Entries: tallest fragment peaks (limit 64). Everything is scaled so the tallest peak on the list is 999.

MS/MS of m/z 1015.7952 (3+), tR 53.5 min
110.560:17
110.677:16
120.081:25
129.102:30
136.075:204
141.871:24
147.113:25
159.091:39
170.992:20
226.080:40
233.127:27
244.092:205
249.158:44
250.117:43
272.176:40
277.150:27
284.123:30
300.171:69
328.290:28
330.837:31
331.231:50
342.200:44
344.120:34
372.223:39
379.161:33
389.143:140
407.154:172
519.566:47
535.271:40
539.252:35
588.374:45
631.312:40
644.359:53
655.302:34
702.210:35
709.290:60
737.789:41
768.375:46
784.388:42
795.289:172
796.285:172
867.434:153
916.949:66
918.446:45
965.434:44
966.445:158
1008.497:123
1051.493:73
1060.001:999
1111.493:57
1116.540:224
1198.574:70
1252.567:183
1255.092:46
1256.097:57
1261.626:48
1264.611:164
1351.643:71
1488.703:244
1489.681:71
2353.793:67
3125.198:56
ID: ENYENYIPADSFIHVEDYNSPSELAK via the M+1 peak (prob. 90%)
Modifications: none
Calculated monoisotopic mass: 3043.3723 Da
Protein match: 4-galactosyl-N-acetylglucosaminide 3-alpha-L-fucosyltransferase 9 (FUT9, Q9Y231)
Observed mass: 3044.364 Da (M+1 peak)
Order not fixed by the main ion series: E1-N2, N5-Y6, P8-D10, S11-I13, E16-D17, Y18-S20, P21-E23, L24-A25
Peaks accounted for:
110.560:17 = ?
110.677:16 = ?
120.081:25 = imm F
129.102:30 = y1-H2O
136.075:204 = imm Y
141.871:24 = ?
147.113:25 = y1
159.091:39 = ?
170.992:20 = ?
226.080:40 = b2-H2O
233.127:27 = ?
244.092:205 = b2
249.158:44 = ?
250.117:43 = ?
272.176:40 = ?
277.150:27 = ?
284.123:30 = PAD internal
300.171:69 = ?
328.290:28 = ?
330.837:31 = ?
331.231:50 = y3
342.200:44 = ?
344.120:34 = ?
372.223:39 = ?
379.161:33 = a3
389.143:140 = b3-H2O
407.154:172 = b3
519.566:47 = ?
535.271:40 = ?
539.252:35 = ?
588.374:45 = ?
631.312:40 = ?
644.359:53 = y6
655.302:34 = ?
702.210:35 = ?
709.290:60 = ?
737.789:41 = ?
768.375:46 = ?
784.388:42 = ?
795.289:172 = b6-H2O
796.285:172 = b6-NH3
867.434:153 = ?
916.949:66 = ?
918.446:45 = y16^2
965.434:44 = ?
966.445:158 = ?
1008.497:123 = y9
1051.493:73 = y19-NH3^2
1060.001:999 = y19^2
1111.493:57 = ?
1116.540:224 = y20^2
1198.574:70 = ?
1252.567:183 = y11
1255.092:46 = y22^2
1256.097:57 = ?
1261.626:48 = ?
1264.611:164 = ?
1351.643:71 = y12
1488.703:244 = y13
1489.681:71 = ?
2353.793:67 = ?
3125.198:56 = ?

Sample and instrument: Organism(s): Homo sapiens. Proteolysis: trypsin. The method of fragmentation was HCD.